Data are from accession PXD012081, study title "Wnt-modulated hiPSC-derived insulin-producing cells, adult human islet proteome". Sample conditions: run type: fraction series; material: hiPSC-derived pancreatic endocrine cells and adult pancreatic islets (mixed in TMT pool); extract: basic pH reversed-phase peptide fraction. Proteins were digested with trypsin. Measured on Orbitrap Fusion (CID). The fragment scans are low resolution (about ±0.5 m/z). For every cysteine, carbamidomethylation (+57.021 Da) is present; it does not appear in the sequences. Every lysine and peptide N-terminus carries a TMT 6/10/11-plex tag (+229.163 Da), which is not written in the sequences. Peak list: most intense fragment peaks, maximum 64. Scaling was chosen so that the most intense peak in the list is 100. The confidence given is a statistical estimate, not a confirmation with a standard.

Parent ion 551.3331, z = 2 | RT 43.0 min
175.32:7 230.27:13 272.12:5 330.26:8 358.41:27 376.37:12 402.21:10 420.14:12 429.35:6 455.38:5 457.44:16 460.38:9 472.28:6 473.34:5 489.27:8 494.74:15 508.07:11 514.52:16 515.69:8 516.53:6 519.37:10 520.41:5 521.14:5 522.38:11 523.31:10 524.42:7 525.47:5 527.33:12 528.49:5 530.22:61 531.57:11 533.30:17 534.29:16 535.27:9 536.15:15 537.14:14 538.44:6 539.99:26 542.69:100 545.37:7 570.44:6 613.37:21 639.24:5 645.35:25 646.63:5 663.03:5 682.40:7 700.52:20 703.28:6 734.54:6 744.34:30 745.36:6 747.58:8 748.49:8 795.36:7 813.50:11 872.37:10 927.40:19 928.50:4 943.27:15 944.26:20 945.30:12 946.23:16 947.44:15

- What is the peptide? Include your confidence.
  QVGVSLNR
ID confidence: 99%
Close rivals: none

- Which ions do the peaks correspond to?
  175.32 y1, 402.21 y3, 489.27 y4, 645.35 y6, 744.34 y7, 358.41 b1, 457.44 b2, 514.52 b3, 613.37 b4, 700.52 b5, 813.50 b6, 927.40 b7, 272.12 y2-NH3, 472.28 y4-NH3, 570.44 y5-H2O, 682.40 b5-H2O, 330.26 a1, 429.35 a2, 542.69 prec-H2O++, 745.36 y7 iso1, 928.50 b7 iso1